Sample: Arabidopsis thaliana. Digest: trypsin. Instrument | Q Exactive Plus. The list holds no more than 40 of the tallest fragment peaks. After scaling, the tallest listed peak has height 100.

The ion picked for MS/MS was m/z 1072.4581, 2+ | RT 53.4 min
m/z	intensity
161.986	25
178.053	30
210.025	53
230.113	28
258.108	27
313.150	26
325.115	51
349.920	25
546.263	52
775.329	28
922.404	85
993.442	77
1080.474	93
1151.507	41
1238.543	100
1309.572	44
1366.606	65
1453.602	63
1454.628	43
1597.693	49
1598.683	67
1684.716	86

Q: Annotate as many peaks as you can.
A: y4 546.263; y6 775.329; y7 922.404; y8 993.442; y9 1080.474; y10 1151.507; y11 1238.543; y12 1309.572; y13 1366.606; y16 1597.693; y17 1684.716; b17 1598.683; b3-H2O 313.150; int. TQ 230.113; int. QE 258.108

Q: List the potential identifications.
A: {"TTQESGSSGASASAFNDQQDR": "99%"}

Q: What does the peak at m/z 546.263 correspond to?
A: It is y4 at m/z 546.263: the last 4 residues (QQDR), charge 1+.

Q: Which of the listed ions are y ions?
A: y4, y6, y7, y8, y9, y10, y11, y12, y13, y16 and y17.